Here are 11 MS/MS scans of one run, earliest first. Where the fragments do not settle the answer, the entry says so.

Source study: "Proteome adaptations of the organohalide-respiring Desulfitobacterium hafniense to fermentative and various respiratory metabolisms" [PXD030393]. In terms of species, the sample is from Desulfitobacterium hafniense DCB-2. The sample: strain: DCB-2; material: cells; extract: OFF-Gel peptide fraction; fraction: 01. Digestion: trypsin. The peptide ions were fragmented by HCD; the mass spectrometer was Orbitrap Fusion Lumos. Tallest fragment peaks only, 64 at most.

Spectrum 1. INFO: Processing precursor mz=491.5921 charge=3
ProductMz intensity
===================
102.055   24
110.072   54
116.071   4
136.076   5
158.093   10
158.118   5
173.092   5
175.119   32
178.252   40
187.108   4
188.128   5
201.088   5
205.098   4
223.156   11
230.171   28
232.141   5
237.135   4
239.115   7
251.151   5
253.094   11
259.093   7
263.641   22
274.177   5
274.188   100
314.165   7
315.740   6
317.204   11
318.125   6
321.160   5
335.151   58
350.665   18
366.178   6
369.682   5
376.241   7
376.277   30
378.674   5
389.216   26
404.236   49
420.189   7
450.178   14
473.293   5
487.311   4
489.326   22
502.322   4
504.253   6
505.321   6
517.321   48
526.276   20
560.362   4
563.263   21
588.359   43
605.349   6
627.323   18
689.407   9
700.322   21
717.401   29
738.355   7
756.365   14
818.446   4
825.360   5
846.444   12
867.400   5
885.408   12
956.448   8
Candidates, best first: {"[TMT6plex]-SSIAEETHDVR": "almost certain, 99%"}
Modified residues: a TMT 6/10/11-plex tag on the N-terminus; Calculated monoisotopic mass: 1471.7470 Da; Intensity explained: 67%; Protein: ATP synthase gamma chain (atpG, B8FZ35); Organism: Desulfitobacterium hafniense; Peptide ends: one end was not made by the enzyme
Peaks accounted for: {"102.055": "imm(E)", "110.072": "imm(H)", "158.093": "y1-NH3", "173.092": "AE-CO internal", "175.119": "y1", "201.088": "AE internal", "230.171": "whole tag", "239.115": "TH internal", "253.094": "HD internal", "259.093": "EE internal", "263.641": "y4^2+", "274.188": "y2", "314.165": "y5^2+", "317.204": "b1", "369.682": "y6-H2O^2+", "376.241": "a2", "389.216": "y3", "404.236": "b2", "489.326": "a3", "517.321": "b3", "526.276": "y4", "560.362": "a4", "588.359": "b4", "627.323": "y5", "689.407": "a5", "717.401": "b5", "738.355": "y6-H2O", "756.365": "y6", "818.446": "a6", "846.444": "b6", "867.400": "y7-H2O", "885.408": "y7", "956.448": "y8"}

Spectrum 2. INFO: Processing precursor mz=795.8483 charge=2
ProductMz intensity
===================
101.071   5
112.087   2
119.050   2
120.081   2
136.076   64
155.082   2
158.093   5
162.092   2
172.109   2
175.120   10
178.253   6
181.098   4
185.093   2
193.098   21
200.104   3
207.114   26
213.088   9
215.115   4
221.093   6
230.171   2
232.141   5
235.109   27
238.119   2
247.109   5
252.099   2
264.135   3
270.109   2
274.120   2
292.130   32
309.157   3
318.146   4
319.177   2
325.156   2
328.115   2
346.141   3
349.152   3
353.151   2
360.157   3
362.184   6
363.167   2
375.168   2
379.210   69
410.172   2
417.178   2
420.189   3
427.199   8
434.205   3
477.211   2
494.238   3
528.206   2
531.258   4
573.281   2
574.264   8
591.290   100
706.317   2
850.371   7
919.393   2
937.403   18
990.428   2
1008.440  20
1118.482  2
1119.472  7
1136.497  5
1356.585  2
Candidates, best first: {"YAGYQASGSDPDFGR": "almost certain, 99%"}
Modified residues: none; Calculated monoisotopic mass: 1589.6746 Da; Intensity explained: 89%; Protein: Urocanate reductase (Dhaf_4309, B8FUP4); Organism: Desulfitobacterium hafniense
Peaks accounted for: {"101.071": "imm(Q)", "112.087": "imm(R-NH3)", "120.081": "imm(F)", "136.076": "imm(Y)", "158.093": "y1-NH3", "172.109": "QA-CO internal", "175.120": "y1", "185.093": "DP-CO internal", "193.098": "GY-CO internal", "200.104": "QA internal", "207.114": "a2", "213.088": "DP internal", "215.115": "y2-NH3", "221.093": "GY internal", "232.141": "y2", "235.109": "b2", "264.135": "a3", "274.120": "b3-H2O", "292.130": "b3", "328.115": "DPD internal", "349.152": "GYQ internal", "360.157": "PDF internal", "362.184": "y3-NH3", "363.167": "YQA internal", "379.210": "y3", "417.178": "y8-NH3^2+", "420.189": "AGYQ internal", "477.211": "y4-NH3", "494.238": "y4", "573.281": "y5-H2O", "574.264": "y5-NH3", "591.290": "y5", "706.317": "y6", "850.371": "y8", "919.393": "y9-H2O", "937.403": "y9", "990.428": "y10-H2O", "1008.440": "y10", "1118.482": "y11-H2O", "1119.472": "y11-NH3", "1136.497": "y11", "1356.585": "y13"}

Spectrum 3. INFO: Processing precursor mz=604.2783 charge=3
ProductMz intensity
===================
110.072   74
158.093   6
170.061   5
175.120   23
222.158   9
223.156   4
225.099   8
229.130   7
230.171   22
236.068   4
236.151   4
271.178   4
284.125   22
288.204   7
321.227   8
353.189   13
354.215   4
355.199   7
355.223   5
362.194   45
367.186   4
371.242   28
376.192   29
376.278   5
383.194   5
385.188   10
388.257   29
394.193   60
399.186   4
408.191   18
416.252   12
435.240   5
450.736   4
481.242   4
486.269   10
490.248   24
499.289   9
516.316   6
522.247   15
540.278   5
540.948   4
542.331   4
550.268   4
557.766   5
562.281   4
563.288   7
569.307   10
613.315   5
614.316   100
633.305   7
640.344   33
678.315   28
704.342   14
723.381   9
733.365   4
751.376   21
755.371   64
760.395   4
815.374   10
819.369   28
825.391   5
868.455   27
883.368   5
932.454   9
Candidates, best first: {"[TMT6plex]-WM[Oxidation]DHLDAM[Dioxidation]DMLR": "more likely than not, 70%", "[TMT6plex]-WM[Oxidation]DHLDAMDM[Dioxidation]LR": "less likely, 20%"}
The peaks do not settle the modification site.
Protein: Protein translocase subunit SecA (secA, Q24MT3); Organism: Desulfitobacterium hafniense
Peaks accounted for (first sequence): {"110.072": "imm(H)", "158.093": "y1-NH3", "175.120": "y1", "230.171": "whole tag", "271.178": "y2-NH3", "288.204": "y2", "388.257": "a1", "399.186": "b4-H2O^2+", "408.191": "b4^2+", "416.252": "b1", "499.289": "b2-CH4SO", "522.247": "b6^2+", "557.766": "b7^2+", "563.288": "b2", "614.316": "b3-CH4SO", "678.315": "b3", "751.376": "b4-CH4SO", "815.374": "b4", "883.368": "y7"}

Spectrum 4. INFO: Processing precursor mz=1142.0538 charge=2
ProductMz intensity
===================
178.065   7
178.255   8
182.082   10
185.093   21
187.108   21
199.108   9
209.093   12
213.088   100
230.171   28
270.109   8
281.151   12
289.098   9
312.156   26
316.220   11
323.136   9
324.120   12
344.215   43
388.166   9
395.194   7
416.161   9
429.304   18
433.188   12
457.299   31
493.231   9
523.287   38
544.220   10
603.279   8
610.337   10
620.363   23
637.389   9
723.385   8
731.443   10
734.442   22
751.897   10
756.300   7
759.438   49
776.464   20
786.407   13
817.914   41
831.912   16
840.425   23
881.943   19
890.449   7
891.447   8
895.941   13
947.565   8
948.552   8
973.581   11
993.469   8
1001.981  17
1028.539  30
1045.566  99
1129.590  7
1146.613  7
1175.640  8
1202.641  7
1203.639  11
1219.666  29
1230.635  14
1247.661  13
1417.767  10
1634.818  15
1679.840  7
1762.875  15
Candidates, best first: {"[TMT6plex]-NIYRPGDTTPTGC[Carbamidomethyl]QPDVY": "almost certain, 99%"}
Modified residues: a TMT 6/10/11-plex tag on the N-terminus and carbamidomethylation on C13; Calculated monoisotopic mass: 2282.0840 Da; Intensity explained: 64%; Protein: Aldehyde oxidase and xanthine dehydrogenase molybdopterin binding (Dhaf_3146, B8G1B6); Organism: Desulfitobacterium hafniense; Peptide ends: one end was not made by the enzyme
Peaks accounted for: {"182.082": "y1", "185.093": "PD-CO internal", "199.108": "TP internal", "213.088": "PD internal", "230.171": "whole tag", "270.109": "PGD internal", "281.151": "y2", "289.098": "C[Carbamidomethyl]Q internal", "312.156": "PDV internal", "316.220": "a1", "344.215": "b1", "416.161": "PTGC[Carbamidomethyl] internal", "429.304": "a2", "457.299": "b2", "493.231": "y4", "544.220": "PTGC[Carbamidomethyl]Q internal", "603.279": "y5-H2O", "620.363": "b3", "723.385": "b11^2+", "751.897": "b12^2+", "759.438": "b4-NH3", "776.464": "b4", "831.912": "b13^2+", "895.941": "b14^2+", "993.469": "b16-NH3^2+", "1001.981": "b16^2+", "1028.539": "b7-NH3", "1045.566": "b7", "1129.590": "b8-NH3", "1146.613": "b8", "1219.666": "a9", "1230.635": "b9-NH3", "1247.661": "b9"}

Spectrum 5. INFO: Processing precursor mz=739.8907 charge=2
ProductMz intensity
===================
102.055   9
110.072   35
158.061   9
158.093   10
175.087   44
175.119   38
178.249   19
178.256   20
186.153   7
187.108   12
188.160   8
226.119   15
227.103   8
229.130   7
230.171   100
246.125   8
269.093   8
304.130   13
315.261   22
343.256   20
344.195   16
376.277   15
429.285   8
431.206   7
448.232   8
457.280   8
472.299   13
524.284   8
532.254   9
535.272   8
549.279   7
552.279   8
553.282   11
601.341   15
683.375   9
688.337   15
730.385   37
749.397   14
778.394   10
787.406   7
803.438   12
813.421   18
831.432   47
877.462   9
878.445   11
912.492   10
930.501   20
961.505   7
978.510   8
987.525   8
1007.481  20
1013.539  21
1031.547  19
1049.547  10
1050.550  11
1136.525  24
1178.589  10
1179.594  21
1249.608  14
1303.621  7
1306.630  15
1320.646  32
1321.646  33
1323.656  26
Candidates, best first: {"[TMT6plex]-LEEETVTW[Oxidation]AR": "more likely than not, 75%", "something unlisted": "less likely, 25%"}
Peaks accounted for: {"102.055": "imm(E)", "158.093": "y1-NH3", "175.119": "y1", "229.130": "y2-NH3", "230.171": "whole tag", "315.261": "a1", "343.256": "b1", "431.206": "y3-NH3", "448.232": "y3", "472.299": "b2", "532.254": "y4-NH3", "549.279": "y4", "601.341": "b3", "730.385": "b4", "749.397": "y6", "803.438": "a5", "813.421": "b5-H2O", "831.432": "b5", "878.445": "y7", "912.492": "b6-H2O", "930.501": "b6", "1007.481": "y8", "1013.539": "b7-H2O", "1031.547": "b7", "1136.525": "y9"}

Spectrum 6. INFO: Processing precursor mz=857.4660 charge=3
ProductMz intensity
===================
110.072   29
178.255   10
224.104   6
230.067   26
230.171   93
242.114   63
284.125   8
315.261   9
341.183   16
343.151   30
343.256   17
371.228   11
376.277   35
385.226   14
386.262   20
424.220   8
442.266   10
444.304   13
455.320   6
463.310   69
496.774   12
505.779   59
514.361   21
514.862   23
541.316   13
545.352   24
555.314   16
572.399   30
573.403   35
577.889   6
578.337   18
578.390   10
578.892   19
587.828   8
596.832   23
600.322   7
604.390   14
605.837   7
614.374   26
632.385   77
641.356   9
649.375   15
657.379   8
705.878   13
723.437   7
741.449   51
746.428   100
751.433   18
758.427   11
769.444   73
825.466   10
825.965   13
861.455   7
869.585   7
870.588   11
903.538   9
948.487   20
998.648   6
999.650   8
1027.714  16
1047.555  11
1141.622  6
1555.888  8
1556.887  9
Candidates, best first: {"[TMT6plex]-LTTSHP[Oxidation]QVTAELVSDPADSK[TMT6plex]": "more likely than not, 75%", "something unlisted": "less likely, 25%"}
Peaks accounted for: {"110.072": "imm(H)", "230.171": "whole tag", "242.114": "P[Oxidation]Q internal", "284.125": "DPA internal", "315.261": "a1", "341.183": "P[Oxidation]QV internal", "343.256": "b1", "376.277": "y1", "385.226": "b5^2+", "444.304": "b2", "463.310": "y2", "496.774": "b7-H2O^2+", "505.779": "b7^2+", "545.352": "b3", "555.314": "b8^2+", "578.337": "y3", "596.832": "b9-H2O^2+", "604.390": "a4", "605.837": "b9^2+", "614.374": "b4-H2O", "632.385": "b4", "641.356": "b10^2+", "649.375": "y4", "705.878": "b11^2+", "741.449": "a5", "746.428": "y5", "751.433": "b5-H2O", "769.444": "b5", "861.455": "y6", "948.487": "y7", "1047.555": "y8"}

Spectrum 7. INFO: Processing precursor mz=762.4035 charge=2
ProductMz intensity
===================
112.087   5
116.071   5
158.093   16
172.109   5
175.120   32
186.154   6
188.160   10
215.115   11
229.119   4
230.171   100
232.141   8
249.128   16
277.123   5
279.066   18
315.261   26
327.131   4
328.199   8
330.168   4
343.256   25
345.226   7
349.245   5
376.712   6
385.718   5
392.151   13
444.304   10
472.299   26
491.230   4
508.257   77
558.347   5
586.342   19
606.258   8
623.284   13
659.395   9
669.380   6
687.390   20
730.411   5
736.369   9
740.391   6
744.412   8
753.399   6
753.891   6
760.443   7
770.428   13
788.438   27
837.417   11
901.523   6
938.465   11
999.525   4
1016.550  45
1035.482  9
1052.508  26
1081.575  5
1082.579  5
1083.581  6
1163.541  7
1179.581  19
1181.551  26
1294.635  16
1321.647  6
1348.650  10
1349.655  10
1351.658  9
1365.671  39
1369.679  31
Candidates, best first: {"[TMT6plex]-LENTTIDM[Dioxidation]LGR": "highly likely, 90%"}
Modified residues: a TMT 6/10/11-plex tag on the N-terminus and dioxidation on M8; Calculated monoisotopic mass: 1522.7864 Da; Intensity explained: 78%; Protein: Chaperonin GroEL (groEL, B8FNT7); Organism: Desulfitobacterium hafniense
Peaks accounted for: {"112.087": "imm(R-NH3)", "158.093": "y1-NH3", "175.120": "y1", "215.115": "y2-NH3", "229.119": "ID internal", "230.171": "whole tag", "232.141": "y2", "249.128": "M[Dioxidation]L-CO internal", "277.123": "M[Dioxidation]L internal", "279.066": "DM[Dioxidation] internal", "315.261": "a1", "328.199": "y3-NH3", "330.168": "TID internal", "343.256": "b1", "345.226": "y3", "392.151": "IDM[Dioxidation] internal", "444.304": "a2", "472.299": "b2", "491.230": "y4-NH3", "508.257": "y4", "558.347": "a3", "586.342": "b3", "606.258": "y5-NH3", "623.284": "y5", "659.395": "a4", "669.380": "b4-H2O", "687.390": "b4", "736.369": "y6", "753.399": "parent-H2O^2+", "753.891": "parent-NH3^2+", "760.443": "a5", "770.428": "b5-H2O", "788.438": "b5", "837.417": "y7", "901.523": "b6", "938.465": "y8", "999.525": "b7-NH3", "1016.550": "b7", "1035.482": "y9-NH3", "1052.508": "y9", "1163.541": "y10-H2O", "1179.581": "b8", "1181.551": "y10"}

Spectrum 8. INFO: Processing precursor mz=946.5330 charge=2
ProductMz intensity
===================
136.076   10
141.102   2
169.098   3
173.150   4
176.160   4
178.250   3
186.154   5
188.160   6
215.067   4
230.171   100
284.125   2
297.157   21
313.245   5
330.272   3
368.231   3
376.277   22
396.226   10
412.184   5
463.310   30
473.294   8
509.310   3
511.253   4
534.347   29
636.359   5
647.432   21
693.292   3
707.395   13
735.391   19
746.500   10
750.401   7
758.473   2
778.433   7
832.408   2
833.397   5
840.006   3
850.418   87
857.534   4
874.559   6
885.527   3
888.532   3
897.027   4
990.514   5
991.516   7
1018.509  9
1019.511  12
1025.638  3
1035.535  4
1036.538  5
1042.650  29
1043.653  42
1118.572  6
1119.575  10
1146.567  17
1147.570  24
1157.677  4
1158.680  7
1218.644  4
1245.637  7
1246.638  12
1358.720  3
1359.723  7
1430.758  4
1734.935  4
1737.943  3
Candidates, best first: {"[TMT6plex]-NYK[Succinyl]DPAQVLASK[TMT6plex]": "highly likely, 90%"}
Modified residues: a TMT 6/10/11-plex tag on the N-terminus, succinylation on K3 and a TMT 6/10/11-plex tag on K12; Calculated monoisotopic mass: 1891.0457 Da; Intensity explained: 71%; Protein: Uncharacterized protein (Dhaf_3720, B8FRH6); Organism: Desulfitobacterium hafniense
Peaks accounted for: {"136.076": "imm(Y)", "141.102": "PA-CO internal", "169.098": "PA internal", "230.171": "whole tag", "284.125": "DPA internal", "297.157": "PAQ internal", "376.277": "y1", "396.226": "PAQV internal", "412.184": "DPAQ internal", "463.310": "y2", "509.310": "PAQVL internal", "534.347": "y3", "647.432": "y4", "707.395": "a3", "735.391": "b3", "746.500": "y5", "832.408": "b4-H2O", "833.397": "b4-NH3", "850.418": "b4", "857.534": "y6-NH3", "874.559": "y6", "990.514": "a6", "1018.509": "b6", "1042.650": "y8", "1118.572": "a7", "1146.567": "b7", "1147.570": "b7 M+1", "1157.677": "y9", "1245.637": "b8", "1358.720": "b9"}

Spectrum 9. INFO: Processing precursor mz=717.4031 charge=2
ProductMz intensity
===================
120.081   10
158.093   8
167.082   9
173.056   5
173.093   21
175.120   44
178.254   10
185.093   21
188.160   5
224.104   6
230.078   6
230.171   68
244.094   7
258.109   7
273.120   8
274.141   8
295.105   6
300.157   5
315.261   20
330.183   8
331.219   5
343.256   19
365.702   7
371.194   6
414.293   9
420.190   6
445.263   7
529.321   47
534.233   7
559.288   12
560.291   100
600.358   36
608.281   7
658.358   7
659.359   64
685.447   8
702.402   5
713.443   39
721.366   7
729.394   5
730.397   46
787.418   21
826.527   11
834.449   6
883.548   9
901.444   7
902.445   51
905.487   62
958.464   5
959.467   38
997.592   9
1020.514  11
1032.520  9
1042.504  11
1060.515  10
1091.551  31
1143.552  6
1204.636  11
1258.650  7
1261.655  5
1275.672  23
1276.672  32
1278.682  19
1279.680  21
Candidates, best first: {"[TMT6plex]-IADALLGNFDR": "almost certain, 99%"}
Modified residues: a TMT 6/10/11-plex tag on the N-terminus; Calculated monoisotopic mass: 1432.7877 Da; Intensity explained: 44%; Protein: HipA-like C-terminal domain-containing protein (Dhaf_4948, B8G0K5); Organism: Desulfitobacterium hafniense; Peptide ends: one end was not made by the enzyme
Peaks accounted for: {"120.081": "imm(F)", "158.093": "y1-NH3", "175.120": "y1", "230.171": "whole tag", "258.109": "ADA internal", "273.120": "y2-NH3", "300.157": "DAL internal", "315.261": "a1", "343.256": "b1", "371.194": "ADAL internal", "414.293": "b2", "420.190": "y3-NH3", "529.321": "b3", "534.233": "y4-NH3", "600.358": "b4", "608.281": "y5", "685.447": "a5", "713.443": "b5", "721.366": "y6", "826.527": "b6", "834.449": "y7", "883.548": "b7", "905.487": "y8", "997.592": "b8", "1020.514": "y9", "1091.551": "y10"}

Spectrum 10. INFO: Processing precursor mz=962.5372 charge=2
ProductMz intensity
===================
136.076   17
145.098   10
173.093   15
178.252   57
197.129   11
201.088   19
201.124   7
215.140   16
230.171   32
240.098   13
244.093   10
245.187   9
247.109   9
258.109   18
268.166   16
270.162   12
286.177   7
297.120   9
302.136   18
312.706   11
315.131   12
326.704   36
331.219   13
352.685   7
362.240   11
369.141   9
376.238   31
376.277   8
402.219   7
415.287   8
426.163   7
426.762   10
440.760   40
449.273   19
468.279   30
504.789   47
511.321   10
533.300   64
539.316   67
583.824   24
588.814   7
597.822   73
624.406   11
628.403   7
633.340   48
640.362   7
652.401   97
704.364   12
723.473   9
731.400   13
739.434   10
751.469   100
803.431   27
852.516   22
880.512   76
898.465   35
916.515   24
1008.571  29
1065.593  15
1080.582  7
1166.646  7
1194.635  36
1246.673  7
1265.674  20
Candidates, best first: {"[TMT6plex]-THALVEQGEALTAELL": "almost certain, 99%"}
Modified residues: a TMT 6/10/11-plex tag on the N-terminus; Calculated monoisotopic mass: 1923.0516 Da; Intensity explained: 65%; Protein: Oligopeptidase F (Dhaf_3050, B8G012); Organism: Desulfitobacterium hafniense; Peptide ends: one end was not made by the enzyme
Peaks accounted for: {"145.098": "TA-CO internal", "173.093": "TA internal", "197.129": "LT-H2O internal", "201.088": "EA internal", "215.140": "LT internal", "230.171": "whole tag", "240.098": "EQ-H2O internal", "245.187": "y2", "258.109": "EQ internal", "268.166": "ALT-H2O internal", "286.177": "ALT internal", "297.120": "EQG-H2O internal", "302.136": "TAE internal", "315.131": "EQG internal", "331.219": "b1", "468.279": "b2", "511.321": "a3", "533.300": "b8^2+", "539.316": "b3", "588.814": "b9-H2O^2+", "597.822": "b9^2+", "624.406": "a4", "633.340": "b10^2+", "652.401": "b4", "723.473": "a5", "731.400": "b12-H2O^2+", "751.469": "b5", "852.516": "a6", "880.512": "b6", "1008.571": "b7", "1065.593": "b8", "1166.646": "a9", "1194.635": "b9", "1265.674": "b10"}

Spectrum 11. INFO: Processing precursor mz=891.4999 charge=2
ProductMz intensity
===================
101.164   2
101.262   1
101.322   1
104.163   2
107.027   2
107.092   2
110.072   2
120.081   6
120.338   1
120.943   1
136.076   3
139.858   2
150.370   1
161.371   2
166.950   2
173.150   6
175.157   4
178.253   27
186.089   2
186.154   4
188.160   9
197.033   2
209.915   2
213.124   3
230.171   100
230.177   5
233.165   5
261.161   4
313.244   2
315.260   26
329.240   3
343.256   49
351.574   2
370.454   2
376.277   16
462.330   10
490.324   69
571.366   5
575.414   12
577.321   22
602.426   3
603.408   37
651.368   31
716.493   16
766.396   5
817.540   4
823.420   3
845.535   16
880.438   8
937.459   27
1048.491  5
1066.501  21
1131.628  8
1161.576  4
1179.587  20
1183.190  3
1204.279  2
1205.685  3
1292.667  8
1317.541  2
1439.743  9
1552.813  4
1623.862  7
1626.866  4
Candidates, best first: {"[TMT6plex]-LFILEGGGDGW[Dioxidation]K[TMT6plex]": "highly likely, 90%"}
Modified residues: a TMT 6/10/11-plex tag on the N-terminus, dioxidation on W11 and a TMT 6/10/11-plex tag on K12; Calculated monoisotopic mass: 1780.9765 Da; Intensity explained: 81%; Protein: Rhodanese domain protein (Dhaf_3866, B8FS94); Organism: Desulfitobacterium hafniense
Peaks accounted for: {"120.081": "imm(F)", "230.171": "whole tag", "233.165": "FI-CO internal", "261.161": "FI internal", "315.260": "a1", "343.256": "b1", "376.277": "y1", "462.330": "a2", "490.324": "b2", "575.414": "a3", "577.321": "y2-NH3", "603.408": "b3", "651.368": "y3", "716.493": "b4", "766.396": "y4", "817.540": "a5", "823.420": "y5", "845.535": "b5", "880.438": "y6", "937.459": "y7", "1048.491": "y8-H2O", "1066.501": "y8", "1131.628": "b9", "1161.576": "y9-H2O", "1179.587": "y9", "1292.667": "y10", "1439.743": "y11"}